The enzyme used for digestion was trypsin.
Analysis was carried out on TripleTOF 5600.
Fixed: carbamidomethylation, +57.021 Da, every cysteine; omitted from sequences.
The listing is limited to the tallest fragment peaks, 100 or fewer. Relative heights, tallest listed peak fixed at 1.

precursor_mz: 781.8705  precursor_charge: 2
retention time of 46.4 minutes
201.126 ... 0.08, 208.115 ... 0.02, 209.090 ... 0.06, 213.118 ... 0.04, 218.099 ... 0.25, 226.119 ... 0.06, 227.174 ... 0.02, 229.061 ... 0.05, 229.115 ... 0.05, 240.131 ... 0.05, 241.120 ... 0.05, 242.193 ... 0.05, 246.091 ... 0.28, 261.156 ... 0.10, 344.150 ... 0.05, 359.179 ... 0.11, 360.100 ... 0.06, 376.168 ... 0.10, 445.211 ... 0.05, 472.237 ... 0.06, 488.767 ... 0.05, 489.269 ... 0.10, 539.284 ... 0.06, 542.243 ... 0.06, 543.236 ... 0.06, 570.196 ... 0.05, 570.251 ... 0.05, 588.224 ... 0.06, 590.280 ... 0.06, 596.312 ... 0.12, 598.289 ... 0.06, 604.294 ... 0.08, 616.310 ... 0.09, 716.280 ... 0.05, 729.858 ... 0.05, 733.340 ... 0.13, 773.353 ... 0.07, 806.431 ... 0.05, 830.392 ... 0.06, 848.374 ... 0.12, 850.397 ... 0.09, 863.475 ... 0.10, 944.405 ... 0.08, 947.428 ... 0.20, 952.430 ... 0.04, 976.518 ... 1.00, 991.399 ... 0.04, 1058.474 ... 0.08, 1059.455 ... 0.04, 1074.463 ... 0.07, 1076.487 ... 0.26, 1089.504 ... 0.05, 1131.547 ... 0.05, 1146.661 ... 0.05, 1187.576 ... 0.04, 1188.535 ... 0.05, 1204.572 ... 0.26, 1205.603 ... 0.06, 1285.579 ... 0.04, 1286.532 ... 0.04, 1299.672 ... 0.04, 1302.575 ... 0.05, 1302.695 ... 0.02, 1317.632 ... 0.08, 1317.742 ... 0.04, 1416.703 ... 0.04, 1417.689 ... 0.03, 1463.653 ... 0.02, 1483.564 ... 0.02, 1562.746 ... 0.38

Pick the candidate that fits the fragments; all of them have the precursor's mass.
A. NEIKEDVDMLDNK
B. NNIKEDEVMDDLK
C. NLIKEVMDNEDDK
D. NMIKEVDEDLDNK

It is D, NMIKEVDEDLDNK. Matching b and y ions: 5 for A, 1 for B, 0 for C and 16 for D.

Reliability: very high
Fragment assignments: a2 (218.099), b2-NH3 (229.061), b2 (246.091), y2 (261.156), b3 (359.179), y4-NH3 (472.237), y4 (489.269), y5 (604.294), b5 (616.310), y6 (733.340), precursor-NH3++ (773.353), b7 (830.392), y7 (848.374), y8 (947.428), y9-H2O (1058.474), y9-NH3 (1059.455), b9 (1074.463), y9 (1076.487), b10 (1187.576), y10 (1204.572), b11-NH3 (1285.579), b11 (1302.575), y11 (1317.632), precursor (1562.746)